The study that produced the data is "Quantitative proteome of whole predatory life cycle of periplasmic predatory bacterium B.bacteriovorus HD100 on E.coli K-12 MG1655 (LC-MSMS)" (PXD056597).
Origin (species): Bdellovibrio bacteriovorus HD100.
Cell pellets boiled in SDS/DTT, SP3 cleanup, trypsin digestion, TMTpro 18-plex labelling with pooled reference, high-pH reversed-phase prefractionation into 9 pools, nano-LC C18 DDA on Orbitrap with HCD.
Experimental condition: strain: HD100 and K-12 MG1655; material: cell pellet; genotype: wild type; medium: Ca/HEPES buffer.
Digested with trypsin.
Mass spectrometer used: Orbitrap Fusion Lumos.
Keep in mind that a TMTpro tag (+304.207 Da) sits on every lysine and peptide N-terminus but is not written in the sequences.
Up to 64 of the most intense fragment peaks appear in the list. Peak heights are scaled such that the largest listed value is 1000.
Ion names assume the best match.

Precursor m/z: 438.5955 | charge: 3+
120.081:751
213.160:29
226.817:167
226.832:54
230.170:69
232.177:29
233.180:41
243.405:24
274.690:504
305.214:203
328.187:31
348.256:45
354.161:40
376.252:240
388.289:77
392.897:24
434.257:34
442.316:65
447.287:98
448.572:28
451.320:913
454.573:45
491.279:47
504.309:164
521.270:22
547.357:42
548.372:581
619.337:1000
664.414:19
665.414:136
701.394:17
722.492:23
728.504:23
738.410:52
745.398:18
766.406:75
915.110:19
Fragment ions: y1 +K 451.320, y2 +P 548.372, y2^2+ 274.690, b1 +A 376.252, b2 +A 447.287, b3 +G 504.309, b4 +D 619.337, b5 +F 766.406, a1 348.256, a5 738.410, immonium F 120.081, tag ion 305.214
Proposed sequence: AAGDFPK
Posterior probability: 98%
Formula: C48[13C]14H98N10[15N]4O16; Bonds covered: 6 of 6; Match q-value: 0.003; Protein match: Probable O-linked GlcNAc transferase (Bd3840, Q6MGT2); Residues: 336-342; Residues the ladder does not order: none